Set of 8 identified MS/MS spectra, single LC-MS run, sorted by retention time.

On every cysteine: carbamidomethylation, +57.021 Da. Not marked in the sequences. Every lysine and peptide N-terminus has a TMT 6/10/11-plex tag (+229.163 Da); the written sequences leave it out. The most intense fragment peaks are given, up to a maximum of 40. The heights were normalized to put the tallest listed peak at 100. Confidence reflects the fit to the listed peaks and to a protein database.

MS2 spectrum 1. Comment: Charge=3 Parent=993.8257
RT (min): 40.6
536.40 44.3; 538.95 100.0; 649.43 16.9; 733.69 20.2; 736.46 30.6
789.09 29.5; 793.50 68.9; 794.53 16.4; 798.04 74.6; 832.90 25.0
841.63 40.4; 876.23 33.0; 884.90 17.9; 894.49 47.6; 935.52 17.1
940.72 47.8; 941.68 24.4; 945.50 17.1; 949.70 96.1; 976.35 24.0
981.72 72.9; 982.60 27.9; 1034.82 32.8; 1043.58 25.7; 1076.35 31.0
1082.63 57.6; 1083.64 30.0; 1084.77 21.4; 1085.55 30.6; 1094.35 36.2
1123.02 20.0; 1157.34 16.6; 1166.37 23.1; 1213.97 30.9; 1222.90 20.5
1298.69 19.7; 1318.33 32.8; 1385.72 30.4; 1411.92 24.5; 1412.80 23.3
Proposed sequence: DKTGTDSNSTESSETSTGSLCK
Assignment confidence: high
Explained intensity: 78%; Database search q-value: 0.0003; From protein: Formin-binding protein 4 (FNBP4, Q8N3X1); Residues: 653-674
Identified fragments:
536.40 y_2
538.95 b_6²⁺
649.43 y_3
733.69 b_10²⁺
736.46 y_4
789.09 b_11-H2O²⁺
793.50 y_5
794.53 y_5 iso1
798.04 b_11²⁺
832.90 b_12-NH3²⁺ or b_12-H2O²⁺
841.63 b_12²⁺
884.90 b_13²⁺
894.49 y_6
940.72 b_14-H2O²⁺
949.70 b_14²⁺
981.72 y_7
982.60 y_7 iso1
1043.58 b_16²⁺
1082.63 y_8
1083.64 y_8 iso1
1094.35 b_17²⁺
1123.02 b_18²⁺
1157.34 b_19-H2O²⁺
1166.37 b_19²⁺
1222.90 b_20²⁺
1298.69 y_10
1318.33 y_21²⁺
1385.72 y_11

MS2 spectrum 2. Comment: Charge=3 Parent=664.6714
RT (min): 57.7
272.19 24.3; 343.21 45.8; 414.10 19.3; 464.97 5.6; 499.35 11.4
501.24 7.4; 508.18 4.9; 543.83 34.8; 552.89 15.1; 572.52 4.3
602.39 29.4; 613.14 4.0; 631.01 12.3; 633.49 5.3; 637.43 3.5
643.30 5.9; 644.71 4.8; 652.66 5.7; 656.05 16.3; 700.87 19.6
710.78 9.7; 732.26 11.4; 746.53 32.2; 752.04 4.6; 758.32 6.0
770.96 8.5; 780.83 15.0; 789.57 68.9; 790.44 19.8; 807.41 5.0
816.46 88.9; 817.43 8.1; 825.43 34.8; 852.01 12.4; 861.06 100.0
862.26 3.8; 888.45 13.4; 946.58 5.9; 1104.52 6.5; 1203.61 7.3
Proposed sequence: SVGDGLSTSAVGCASAAPR
Assignment confidence: high
Explained intensity: 72%; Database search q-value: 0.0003; From protein: DNA excision repair protein ERCC-6 (ERCC6, Q03468); Residues: 49-67
Identified fragments:
272.19 y_2
343.21 y_3
414.10 y_4
501.24 y_5
508.18 b_9-H2O²⁺
543.83 b_10-H2O²⁺
552.89 b_10²⁺
602.39 b_11²⁺
631.01 b_12²⁺
710.78 b_13²⁺
732.26 y_7
746.53 b_14²⁺
758.32 b_6
780.83 b_15-H2O²⁺
816.46 b_16-H2O²⁺
825.43 b_16²⁺
852.01 b_17-H2O²⁺
861.06 b_17²⁺
888.45 y_9
946.58 b_8
1104.52 b_10
1203.61 b_11

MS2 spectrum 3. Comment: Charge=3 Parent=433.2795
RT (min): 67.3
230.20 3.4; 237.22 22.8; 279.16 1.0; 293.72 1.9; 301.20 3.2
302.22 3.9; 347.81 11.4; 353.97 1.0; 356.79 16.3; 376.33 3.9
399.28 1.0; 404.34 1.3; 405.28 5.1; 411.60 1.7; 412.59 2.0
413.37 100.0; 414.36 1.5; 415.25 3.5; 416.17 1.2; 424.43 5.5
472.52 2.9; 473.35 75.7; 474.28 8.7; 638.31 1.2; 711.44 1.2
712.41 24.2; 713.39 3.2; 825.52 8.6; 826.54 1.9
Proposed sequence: LGGPSALPK
Assignment confidence: fairly high
Explained intensity: 87%; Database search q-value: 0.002; From protein: Leucine-rich repeat-containing protein 58 (LRRC58, Q96CX6); Residues: 103-111
Identified fragments:
237.22 y_2²⁺
347.81 b_6-H2O²⁺
356.79 b_6²⁺
376.33 y_1
413.37 b_7²⁺
473.35 y_2
474.28 y_2 iso1
712.41 b_6
713.39 b_6 iso1
825.52 b_7
826.54 b_7 iso1

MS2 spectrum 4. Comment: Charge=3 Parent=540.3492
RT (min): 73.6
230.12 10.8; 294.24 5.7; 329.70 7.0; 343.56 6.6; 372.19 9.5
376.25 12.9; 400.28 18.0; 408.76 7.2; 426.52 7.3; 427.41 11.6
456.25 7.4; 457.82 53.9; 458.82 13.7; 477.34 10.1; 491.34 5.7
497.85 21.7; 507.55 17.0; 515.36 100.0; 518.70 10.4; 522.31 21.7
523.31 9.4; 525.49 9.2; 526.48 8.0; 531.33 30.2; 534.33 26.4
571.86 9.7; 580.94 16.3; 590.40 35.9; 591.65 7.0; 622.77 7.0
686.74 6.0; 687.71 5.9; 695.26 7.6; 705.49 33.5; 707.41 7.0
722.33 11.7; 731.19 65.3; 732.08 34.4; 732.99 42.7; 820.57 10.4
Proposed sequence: KVLDDLTK
Assignment confidence: high
Explained intensity: 43%; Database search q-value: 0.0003; From protein: E3 ubiquitin-protein ligase listerin (LTN1, O94822); Residues: 700-707
Identified fragments:
294.24 b_1²⁺
376.25 y_1
400.28 b_3²⁺
457.82 b_4²⁺
477.34 y_2
515.36 b_5²⁺
534.33 precursor-H2O³⁺
571.86 b_6²⁺
590.40 y_3
705.49 y_4
820.57 y_5

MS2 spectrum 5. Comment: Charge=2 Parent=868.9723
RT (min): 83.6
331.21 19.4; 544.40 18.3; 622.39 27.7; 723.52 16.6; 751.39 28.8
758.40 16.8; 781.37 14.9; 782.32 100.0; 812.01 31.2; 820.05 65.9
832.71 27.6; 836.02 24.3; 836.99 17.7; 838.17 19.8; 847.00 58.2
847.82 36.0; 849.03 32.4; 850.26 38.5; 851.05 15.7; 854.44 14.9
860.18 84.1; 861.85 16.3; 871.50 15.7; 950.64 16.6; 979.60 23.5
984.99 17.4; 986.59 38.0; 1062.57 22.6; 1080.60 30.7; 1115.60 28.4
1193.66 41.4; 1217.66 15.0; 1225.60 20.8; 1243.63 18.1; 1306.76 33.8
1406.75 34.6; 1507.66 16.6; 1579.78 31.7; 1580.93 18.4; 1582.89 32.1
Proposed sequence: TYQEDLTLLQQR
Assignment confidence: high
Explained intensity: 45%; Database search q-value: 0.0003; From protein: Pericentrin (PCNT, O95613); Residues: 533-544
Identified fragments:
331.21 b_1
544.40 y_4
622.39 b_3
723.52 a_4
751.39 b_4
758.40 y_6
854.44 y_7-NH3
860.18 precursor-H2O²⁺
871.50 y_7
979.60 b_6
986.59 y_8
1062.57 b_7-H2O
1080.60 b_7
1115.60 y_9
1193.66 b_8
1225.60 y_10-H2O
1243.63 y_10
1306.76 b_9
1406.75 y_11

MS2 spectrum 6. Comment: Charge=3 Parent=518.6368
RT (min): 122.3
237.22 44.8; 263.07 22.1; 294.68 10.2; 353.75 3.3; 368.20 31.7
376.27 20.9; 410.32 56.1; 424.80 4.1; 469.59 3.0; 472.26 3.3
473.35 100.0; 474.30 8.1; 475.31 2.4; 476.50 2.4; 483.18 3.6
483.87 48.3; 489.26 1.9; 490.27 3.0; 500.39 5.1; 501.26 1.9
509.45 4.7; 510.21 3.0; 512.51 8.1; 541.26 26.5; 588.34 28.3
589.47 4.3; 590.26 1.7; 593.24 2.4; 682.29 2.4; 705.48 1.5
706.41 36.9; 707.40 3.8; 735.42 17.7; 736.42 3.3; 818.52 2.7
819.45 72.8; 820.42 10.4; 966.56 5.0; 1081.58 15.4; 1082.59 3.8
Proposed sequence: TDFLIFDPK
Assignment confidence: high
Explained intensity: 89%; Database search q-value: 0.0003; From protein: Heparanase (HPSE, Q9Y251); Residues: 99-107
Identified fragments:
237.22 y_2²⁺
294.68 y_3²⁺
353.75 b_4²⁺
368.20 y_4²⁺
376.27 y_1
410.32 b_5²⁺
424.80 y_5²⁺
472.26 y_6-H2O²⁺
473.35 y_2
474.30 y_2 iso1
483.87 b_6²⁺
541.26 b_7²⁺
588.34 y_3
589.47 y_3 iso1
593.24 b_3
706.41 b_4
707.40 b_4 iso1
735.42 y_4
736.42 y_4 iso1
819.45 b_5
820.42 b_5 iso1
966.56 b_6
1081.58 b_7
1082.59 b_7 iso1

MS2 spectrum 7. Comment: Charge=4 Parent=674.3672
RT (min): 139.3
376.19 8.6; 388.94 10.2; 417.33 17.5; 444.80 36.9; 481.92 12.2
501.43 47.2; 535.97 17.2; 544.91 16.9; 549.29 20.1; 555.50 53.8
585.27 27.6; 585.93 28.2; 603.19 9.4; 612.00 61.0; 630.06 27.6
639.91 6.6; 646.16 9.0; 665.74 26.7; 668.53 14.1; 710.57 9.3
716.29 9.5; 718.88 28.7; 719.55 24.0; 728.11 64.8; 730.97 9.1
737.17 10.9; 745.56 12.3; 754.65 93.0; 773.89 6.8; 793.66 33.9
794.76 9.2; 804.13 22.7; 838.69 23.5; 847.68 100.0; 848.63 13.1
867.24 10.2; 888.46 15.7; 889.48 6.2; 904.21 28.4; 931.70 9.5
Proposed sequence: GFDPNQLSVATLLFEGDREK
Assignment confidence: high
Explained intensity: 75%; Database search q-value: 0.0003; From protein: Alkyldihydroxyacetonephosphate synthase, peroxisomal (AGPS, O00116); Residues: 457-476
Identified fragments:
376.19 y_1
388.94 y_4²⁺
444.80 b_6²⁺
481.92 y_6²⁺
501.43 b_7²⁺
549.29 b_3
555.50 y_7²⁺
612.00 y_8²⁺
630.06 b_10²⁺
639.91 y_15-H2O³⁺
646.16 b_4 or y_15³⁺
668.53 y_9²⁺
716.29 y_17³⁺
718.88 y_10²⁺
728.11 b_12-H2O²⁺
737.17 b_12²⁺
754.65 y_11²⁺ or y_18³⁺
793.66 b_13²⁺
804.13 y_12²⁺
847.68 y_13²⁺
867.24 b_14²⁺
888.46 b_6
889.48 b_6 iso1
904.21 y_14²⁺
931.70 b_15²⁺

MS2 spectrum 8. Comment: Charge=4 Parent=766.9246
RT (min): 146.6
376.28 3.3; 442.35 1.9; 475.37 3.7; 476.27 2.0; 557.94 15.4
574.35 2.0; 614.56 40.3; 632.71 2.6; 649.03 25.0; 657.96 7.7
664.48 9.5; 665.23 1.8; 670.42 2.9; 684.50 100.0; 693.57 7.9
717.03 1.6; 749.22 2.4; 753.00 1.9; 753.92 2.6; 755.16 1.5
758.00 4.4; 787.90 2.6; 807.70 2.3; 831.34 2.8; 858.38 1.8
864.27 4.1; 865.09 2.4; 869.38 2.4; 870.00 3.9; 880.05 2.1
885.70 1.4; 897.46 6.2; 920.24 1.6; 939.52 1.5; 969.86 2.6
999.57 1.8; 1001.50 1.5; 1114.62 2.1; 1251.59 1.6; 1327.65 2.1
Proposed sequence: VIVEDQNDNAPVFVNLPYYAVVK
Assignment confidence: fairly high
Explained intensity: 10%; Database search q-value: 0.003; From protein: Protocadherin Fat 1 (FAT1, Q14517); Residues: 2069-2091
Identified fragments:
376.28 y_1
442.35 b_2
475.37 y_2
664.48 b_10²⁺
670.42 b_4
869.38 y_13²⁺
1114.62 a_8
1327.65 b_10

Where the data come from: The biological source of the sample is Homo sapiens. Sample details: fraction: 18. The proteins were cleaved with trypsin. Instrument: Orbitrap Fusion Lumos (fragmentation by CID). MS2 resolution: low (0.5 m/z tolerance).